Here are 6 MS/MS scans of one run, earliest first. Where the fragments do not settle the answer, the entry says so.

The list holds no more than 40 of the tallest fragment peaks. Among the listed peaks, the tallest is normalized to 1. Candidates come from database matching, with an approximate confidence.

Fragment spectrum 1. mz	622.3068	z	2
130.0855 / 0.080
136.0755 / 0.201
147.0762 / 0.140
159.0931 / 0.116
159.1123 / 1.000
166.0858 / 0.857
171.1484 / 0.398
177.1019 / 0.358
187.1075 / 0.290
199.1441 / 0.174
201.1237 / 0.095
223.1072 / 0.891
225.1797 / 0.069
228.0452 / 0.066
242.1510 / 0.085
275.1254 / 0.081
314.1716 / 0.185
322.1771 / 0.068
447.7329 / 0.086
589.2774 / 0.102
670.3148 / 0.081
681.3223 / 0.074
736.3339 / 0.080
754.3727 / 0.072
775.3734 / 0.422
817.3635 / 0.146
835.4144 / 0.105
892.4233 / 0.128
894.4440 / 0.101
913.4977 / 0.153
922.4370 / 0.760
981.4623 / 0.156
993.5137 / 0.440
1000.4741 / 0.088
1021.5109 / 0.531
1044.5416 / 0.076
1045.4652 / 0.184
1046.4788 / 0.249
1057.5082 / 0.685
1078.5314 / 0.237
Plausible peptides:
- SVGYRPDFVGF - 99%
Peak assignments: 166.0858 -> y1 +F | 223.1072 -> y2 +G | 322.1771 -> y3 +V | 681.3223 -> y6 +PDF | 1057.5082 -> y9 +GYR | 187.1075 -> b2 +SV | 775.3734 -> b7 | 922.4370 -> b8 +F | 1021.5109 -> b9 +V | 1078.5314 -> b10 +G | 159.1123 -> a2 | 894.4440 -> a8 | 993.5137 -> a9 | 136.0755 -> imm(Y)

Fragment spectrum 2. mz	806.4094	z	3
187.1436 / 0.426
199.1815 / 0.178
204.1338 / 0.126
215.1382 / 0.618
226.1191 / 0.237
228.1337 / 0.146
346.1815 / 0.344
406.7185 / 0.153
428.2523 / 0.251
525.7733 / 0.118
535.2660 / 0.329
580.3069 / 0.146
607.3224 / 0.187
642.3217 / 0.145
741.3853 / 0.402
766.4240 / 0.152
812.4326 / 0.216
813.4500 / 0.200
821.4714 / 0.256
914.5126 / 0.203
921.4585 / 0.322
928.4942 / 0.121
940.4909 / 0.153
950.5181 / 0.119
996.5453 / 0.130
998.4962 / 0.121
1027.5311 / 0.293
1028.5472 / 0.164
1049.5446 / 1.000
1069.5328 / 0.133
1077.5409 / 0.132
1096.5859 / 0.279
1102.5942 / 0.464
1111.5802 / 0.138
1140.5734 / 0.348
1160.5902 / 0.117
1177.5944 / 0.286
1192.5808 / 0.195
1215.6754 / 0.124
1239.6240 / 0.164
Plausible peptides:
- RDQLEVAQEAVQPADIMFSLR isolated at M+1 - 90%
Peak assignments: 766.4240 -> y6 | 1049.5446 -> y9 +PAD | 1177.5944 -> y10 +Q | 642.3217 -> b5 | 741.3853 -> b6 +V | 812.4326 -> b7 +A | 406.7185 -> b7(2+) | 940.4909 -> b8 +Q | 1069.5328 -> b9 +E | 535.2660 -> b9(2+) | 1140.5734 -> b10 +A | 1239.6240 -> b11 +V | 1160.5902 -> y10-NH3 | 580.3069 -> y10-H2O(2+)

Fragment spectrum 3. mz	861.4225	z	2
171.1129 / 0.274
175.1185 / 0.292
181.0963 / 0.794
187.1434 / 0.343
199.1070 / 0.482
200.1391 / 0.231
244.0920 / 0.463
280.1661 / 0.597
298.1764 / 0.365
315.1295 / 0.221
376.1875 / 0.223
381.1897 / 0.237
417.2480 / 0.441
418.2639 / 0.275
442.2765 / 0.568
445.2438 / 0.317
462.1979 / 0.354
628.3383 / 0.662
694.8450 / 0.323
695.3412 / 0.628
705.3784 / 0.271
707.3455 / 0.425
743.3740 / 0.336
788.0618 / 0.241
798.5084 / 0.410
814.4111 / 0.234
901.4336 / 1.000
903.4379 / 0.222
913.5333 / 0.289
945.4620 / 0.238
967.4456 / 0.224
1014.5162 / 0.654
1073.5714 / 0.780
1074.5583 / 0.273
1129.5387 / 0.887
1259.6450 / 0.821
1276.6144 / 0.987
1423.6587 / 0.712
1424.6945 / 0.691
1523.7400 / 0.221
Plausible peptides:
- GGEFAWC(cam)DGPLLSALK isolated at M+1 - 90%
Peak assignments: 418.2639 -> y4 | 798.5084 -> y8 | 913.5333 -> y9 +D | 1073.5714 -> y10 +C(cam) | 1259.6450 -> y11 +W | 244.0920 -> b3 +GGE | 462.1979 -> b5 +FA

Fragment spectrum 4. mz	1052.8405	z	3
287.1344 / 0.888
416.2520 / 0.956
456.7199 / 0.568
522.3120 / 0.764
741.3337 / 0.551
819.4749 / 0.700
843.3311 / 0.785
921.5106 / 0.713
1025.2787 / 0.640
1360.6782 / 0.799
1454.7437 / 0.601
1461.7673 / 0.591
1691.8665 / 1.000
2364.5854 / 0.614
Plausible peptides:
- SQAFLEMASEEAAVTMVNYYTPVTPHLR isolated at M+1 - 60%
Peak assignments: 522.3120 -> y4 | 819.4749 -> y7 +PVT | 1360.6782 -> y11 | 1691.8665 -> y14 +TMV | 287.1344 -> b3 +SQA

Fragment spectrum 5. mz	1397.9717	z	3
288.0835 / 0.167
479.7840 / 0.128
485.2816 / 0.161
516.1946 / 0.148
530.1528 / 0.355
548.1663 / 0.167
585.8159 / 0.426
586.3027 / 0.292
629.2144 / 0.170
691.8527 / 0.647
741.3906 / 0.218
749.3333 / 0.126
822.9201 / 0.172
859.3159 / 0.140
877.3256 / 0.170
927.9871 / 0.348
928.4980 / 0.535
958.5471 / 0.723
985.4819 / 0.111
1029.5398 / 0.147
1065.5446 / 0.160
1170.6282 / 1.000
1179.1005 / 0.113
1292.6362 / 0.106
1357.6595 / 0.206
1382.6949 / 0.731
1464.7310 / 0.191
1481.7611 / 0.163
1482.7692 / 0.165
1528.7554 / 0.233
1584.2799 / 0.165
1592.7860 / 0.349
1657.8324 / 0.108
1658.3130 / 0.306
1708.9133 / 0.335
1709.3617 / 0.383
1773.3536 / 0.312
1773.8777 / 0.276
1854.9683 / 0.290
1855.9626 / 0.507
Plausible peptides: unassigned

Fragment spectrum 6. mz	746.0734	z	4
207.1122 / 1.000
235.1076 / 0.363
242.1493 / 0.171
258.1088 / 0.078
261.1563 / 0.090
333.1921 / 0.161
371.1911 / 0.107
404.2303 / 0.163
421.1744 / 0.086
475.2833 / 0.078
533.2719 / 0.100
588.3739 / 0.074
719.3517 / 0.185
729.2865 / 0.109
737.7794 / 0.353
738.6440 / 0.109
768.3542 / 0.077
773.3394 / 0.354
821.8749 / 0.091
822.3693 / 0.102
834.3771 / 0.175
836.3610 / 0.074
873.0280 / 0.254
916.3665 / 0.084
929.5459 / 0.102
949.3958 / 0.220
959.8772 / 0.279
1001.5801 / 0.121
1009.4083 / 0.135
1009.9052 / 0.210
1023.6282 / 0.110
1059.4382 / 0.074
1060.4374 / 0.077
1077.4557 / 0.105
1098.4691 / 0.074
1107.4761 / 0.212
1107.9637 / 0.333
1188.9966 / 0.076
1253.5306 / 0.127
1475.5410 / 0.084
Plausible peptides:
- SFIQEYPVVSIEDPFDQDDWEAWK, carrying a calcium ion in place of two protons (+37.947 Da) at an undetermined site - 90%
Peak assignments: 333.1921 -> y2 +WK | 404.2303 -> y3 +A | 533.2719 -> y4 +E | 719.3517 -> y5 +W | 834.3771 -> y6 +D | 949.3958 -> y7 +D | 1077.4557 -> y8 +Q | 916.3665 -> y14(2+) | 959.8772 -> y15(2+) +S | 1009.4083 -> y16(2+) +V | 1107.4761 -> y18(2+) +PV | 1188.9966 -> y19(2+) +Y | 1253.5306 -> y20(2+) +E | 235.1076 -> b2 +SF | 768.3542 -> b6 | 1059.4382 -> y8-H2O | 1060.4374 -> y8-NH3 | 1098.4691 -> y18-H2O(2+) | 207.1122 -> a2 | 242.1493 -> internal-IQ | 258.1088 -> internal-QE | 371.1911 -> internal-IQE | 421.1744 -> internal-QEY | 1009.9052 -> y16(2+) isotope

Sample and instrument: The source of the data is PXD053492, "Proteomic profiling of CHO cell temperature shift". Sample organism: Cricetulus griseus. Recorded for this sample: strain: CHO-K1 (monoclonal antibody producing); material: cells; medium: SFM-II; treatment: temperature shift to 31 °C. Enzyme used for proteolysis: trypsin. Acquired on Orbitrap Eclipse with HCD.